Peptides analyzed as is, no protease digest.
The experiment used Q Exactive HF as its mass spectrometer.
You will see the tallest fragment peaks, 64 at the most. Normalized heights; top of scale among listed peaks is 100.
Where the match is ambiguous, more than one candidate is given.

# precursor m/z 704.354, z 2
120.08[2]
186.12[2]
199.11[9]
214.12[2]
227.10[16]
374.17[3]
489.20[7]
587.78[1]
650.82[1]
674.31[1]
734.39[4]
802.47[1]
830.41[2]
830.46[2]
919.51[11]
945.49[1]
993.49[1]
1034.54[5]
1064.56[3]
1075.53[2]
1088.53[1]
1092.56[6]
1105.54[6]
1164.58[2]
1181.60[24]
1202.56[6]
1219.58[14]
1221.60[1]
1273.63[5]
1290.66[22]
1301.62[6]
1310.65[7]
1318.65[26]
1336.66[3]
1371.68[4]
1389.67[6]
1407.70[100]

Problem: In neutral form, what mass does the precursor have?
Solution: Applying (m/z − 1.00728) × 2 yields 1406.693 Da.

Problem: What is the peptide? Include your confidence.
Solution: PEFDGKRFQNVA (99%)

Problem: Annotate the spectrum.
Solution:
* 734.39 = y6
* 919.51 = y8
* 1034.54 = y9
* 1181.60 = y10
* 1310.65 = y11
* 227.10 = b2
* 374.17 = b3
* 489.20 = b4
* 674.31 = b6
* 830.41 = b7
* 1105.54 = b9
* 1219.58 = b10
* 1318.65 = b11
* 1164.58 = y10-NH3
* 1202.56 = b10-NH3
* 1301.62 = b11-NH3
* 650.82 = b11-H2O²⁺
* 199.11 = a2
* 1290.66 = a11
* 1407.70 = precursor
* 186.12 = int GK
* 214.12 = int NV
* 120.08 = immonium F

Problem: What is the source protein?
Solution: Putative endoplasmin-like protein (HSP90B2P, Q58FF3, Homo sapiens), residues 220 to 231; the same sequence is also encoded elsewhere (other genes: 1).

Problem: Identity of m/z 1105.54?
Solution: m/z 1105.54 represents b9, namely the first 9 residues (PEFDGKRFQ), charge 1+.

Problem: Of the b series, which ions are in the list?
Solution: b2, b3, b4, b6, b7, b9, b10 and b11.